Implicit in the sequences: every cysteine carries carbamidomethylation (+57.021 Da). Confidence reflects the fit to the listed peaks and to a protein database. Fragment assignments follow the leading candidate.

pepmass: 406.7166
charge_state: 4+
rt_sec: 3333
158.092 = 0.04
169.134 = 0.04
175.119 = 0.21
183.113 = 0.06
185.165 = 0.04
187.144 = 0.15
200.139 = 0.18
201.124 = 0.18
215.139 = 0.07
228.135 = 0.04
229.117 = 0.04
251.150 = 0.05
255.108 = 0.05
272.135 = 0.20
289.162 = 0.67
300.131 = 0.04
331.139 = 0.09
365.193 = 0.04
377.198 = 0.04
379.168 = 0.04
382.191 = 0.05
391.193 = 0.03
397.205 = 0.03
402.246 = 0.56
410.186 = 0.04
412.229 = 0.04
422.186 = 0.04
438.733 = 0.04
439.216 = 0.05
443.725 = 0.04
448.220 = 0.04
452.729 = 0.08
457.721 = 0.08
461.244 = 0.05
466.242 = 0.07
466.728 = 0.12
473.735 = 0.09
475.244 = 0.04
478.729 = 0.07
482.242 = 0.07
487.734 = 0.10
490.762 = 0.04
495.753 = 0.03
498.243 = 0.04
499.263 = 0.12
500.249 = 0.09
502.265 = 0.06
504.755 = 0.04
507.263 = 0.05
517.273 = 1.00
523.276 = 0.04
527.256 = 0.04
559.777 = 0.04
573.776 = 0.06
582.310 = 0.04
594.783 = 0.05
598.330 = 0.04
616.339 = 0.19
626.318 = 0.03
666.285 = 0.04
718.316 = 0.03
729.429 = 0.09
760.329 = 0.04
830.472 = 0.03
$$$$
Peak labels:
175.119: y1 +R
289.162: y2 +N
402.246: y3 +L
517.273: y4 +D
616.339: y5 +V
729.429: y6 +L
830.472: y7 +T
466.242: y12+++
228.135: b2 +NI
365.193: b3 +H
666.285: b6 +EGD
448.220: b8++ +KT
504.755: b9++ +L
158.092: y1-NH3
272.135: y2-NH3
499.263: y4-H2O
500.249: y4-NH3
598.330: y5-H2O
439.216: b8-H2O++
495.753: b9-H2O++
200.139: a2
187.144: internal TL-CO
201.124: internal DL-CO
215.139: internal TL
229.117: internal DL
251.150: internal IH
ID: NIHEGDKTLVDLNR (0.99)
Modifications: none
Calculated mass: 1622.8376 Da
Mass error: -0.2 ppm
Intensity explained: 68%
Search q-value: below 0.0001
Species: Aquifex aeolicus
Measured neutral mass: 1622.837 Da

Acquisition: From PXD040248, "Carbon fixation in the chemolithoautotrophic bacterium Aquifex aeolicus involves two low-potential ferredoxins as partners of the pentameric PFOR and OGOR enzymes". In terms of species, the sample is from Aquifex aeolicus. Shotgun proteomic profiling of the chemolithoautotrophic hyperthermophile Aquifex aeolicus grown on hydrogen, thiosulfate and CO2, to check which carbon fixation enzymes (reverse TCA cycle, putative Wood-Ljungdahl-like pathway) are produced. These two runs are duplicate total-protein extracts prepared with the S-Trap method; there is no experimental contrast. Sample conditions: strain: VF5; material: cells; medium: SME mineral medium with H2/CO2 and thiosulfate; time: late exponential phase; extract: soluble fraction. For digestion, trypsin was used. Tandem mass spectra were obtained on Q Exactive by means of HCD fragmentation.